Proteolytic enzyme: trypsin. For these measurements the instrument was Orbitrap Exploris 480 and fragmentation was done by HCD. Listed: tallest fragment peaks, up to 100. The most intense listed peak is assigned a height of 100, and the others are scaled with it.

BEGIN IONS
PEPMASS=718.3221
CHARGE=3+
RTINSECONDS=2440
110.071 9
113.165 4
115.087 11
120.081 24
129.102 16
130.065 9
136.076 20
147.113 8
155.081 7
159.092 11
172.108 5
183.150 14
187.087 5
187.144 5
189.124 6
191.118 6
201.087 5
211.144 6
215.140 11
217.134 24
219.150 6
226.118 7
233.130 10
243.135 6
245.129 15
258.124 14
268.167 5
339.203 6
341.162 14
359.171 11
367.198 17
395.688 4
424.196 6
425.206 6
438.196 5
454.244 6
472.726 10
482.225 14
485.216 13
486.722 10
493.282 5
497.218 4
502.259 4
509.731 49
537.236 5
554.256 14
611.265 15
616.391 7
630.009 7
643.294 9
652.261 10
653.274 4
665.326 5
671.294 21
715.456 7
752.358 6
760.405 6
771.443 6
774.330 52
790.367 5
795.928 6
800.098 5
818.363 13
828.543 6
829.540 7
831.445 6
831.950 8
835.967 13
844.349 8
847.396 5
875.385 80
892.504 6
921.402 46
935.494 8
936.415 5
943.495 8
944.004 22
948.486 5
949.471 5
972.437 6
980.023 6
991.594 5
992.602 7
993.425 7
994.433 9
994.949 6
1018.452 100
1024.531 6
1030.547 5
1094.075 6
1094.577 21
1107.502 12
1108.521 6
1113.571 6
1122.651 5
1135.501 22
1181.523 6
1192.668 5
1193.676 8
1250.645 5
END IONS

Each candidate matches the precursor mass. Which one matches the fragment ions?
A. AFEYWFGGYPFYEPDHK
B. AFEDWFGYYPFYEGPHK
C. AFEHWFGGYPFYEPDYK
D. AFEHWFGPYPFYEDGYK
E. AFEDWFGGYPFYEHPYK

The peptide is AFEHWFGPYPFYEDGYK (D). Ion types: b and y; matched: 1 for A, 2 for B, 8 for C, 17 for D and 1 for E.

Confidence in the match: 99%
Fragment annotation: {"H immonium": 110.071, "F immonium": 120.081, "y1-H2O": 129.102, "Y immonium": 136.076, "y1": 147.113, "int GP": 155.081, "W immonium": 159.092, "a2": 191.118, "int PF-CO": 217.134, "int PF": 245.129, "y3": 367.198, "b7^2": 438.196, "y4": 482.225, "b4": 485.216, "b8^2": 486.722, "y8^2": 509.731, "int PFYE": 537.236, "y5": 611.265, "int PFYED": 652.261, "b5": 671.294, "y6": 774.330, "a6": 790.367, "b6": 818.363, "b7": 875.385, "y7": 921.402, "b8": 972.437, "y8": 1018.452, "a9": 1107.502, "b9": 1135.501, "y9": 1181.523}